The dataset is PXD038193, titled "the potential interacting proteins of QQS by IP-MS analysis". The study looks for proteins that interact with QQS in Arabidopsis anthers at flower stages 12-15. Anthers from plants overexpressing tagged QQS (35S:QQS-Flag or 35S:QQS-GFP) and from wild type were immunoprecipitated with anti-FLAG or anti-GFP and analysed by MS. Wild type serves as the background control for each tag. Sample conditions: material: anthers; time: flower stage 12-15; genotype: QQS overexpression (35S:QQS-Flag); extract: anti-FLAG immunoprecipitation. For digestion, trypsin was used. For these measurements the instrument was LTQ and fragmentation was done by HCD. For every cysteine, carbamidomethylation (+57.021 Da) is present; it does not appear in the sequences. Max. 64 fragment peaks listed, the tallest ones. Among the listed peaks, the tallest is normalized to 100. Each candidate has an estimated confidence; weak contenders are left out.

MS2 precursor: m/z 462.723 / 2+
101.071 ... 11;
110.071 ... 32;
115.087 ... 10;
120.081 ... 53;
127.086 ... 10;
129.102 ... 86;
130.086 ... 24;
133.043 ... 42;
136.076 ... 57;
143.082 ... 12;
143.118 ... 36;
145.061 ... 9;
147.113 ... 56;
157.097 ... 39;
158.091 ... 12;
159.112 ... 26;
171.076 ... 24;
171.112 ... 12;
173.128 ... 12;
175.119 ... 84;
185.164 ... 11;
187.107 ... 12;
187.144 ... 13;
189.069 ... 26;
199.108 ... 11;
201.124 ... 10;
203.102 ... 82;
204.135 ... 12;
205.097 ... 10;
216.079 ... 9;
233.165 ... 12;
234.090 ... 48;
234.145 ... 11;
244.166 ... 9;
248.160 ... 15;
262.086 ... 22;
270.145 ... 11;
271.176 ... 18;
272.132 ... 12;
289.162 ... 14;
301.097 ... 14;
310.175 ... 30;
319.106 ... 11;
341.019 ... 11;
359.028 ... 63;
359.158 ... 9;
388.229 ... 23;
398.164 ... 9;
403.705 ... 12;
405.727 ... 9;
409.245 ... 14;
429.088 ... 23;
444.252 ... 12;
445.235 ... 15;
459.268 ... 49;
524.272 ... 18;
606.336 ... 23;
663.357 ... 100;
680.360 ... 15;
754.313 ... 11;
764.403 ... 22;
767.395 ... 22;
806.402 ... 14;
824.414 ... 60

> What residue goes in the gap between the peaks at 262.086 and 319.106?
A difference of 57.020 is observed; it matches glycine (G), residue mass 57.021.

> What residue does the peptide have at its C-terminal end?
Arginine, symbol R.

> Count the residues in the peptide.
It contains 8 residues.

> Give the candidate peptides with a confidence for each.
CTGFAVNR (prob. 0.99)

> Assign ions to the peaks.
m/z 120.081: imm. F
m/z 133.043: a1
m/z 158.091: y1-NH3
m/z 175.119: y1
m/z 234.090: a2
m/z 262.086: b2
m/z 272.132: y2-NH3
m/z 289.162: y2
m/z 301.097: b3-H2O
m/z 319.106: b3
m/z 388.229: y3
m/z 459.268: y4
m/z 606.336: y5
m/z 663.357: y6
m/z 764.403: y7

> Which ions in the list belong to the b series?
b2 and b3.

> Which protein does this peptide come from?
Peroxisomal fatty acid beta-oxidation multifunctional protein MFP2 (MFP2, Q9ZPI5), residues 493 to 500; number of other genes with the same peptide: 2.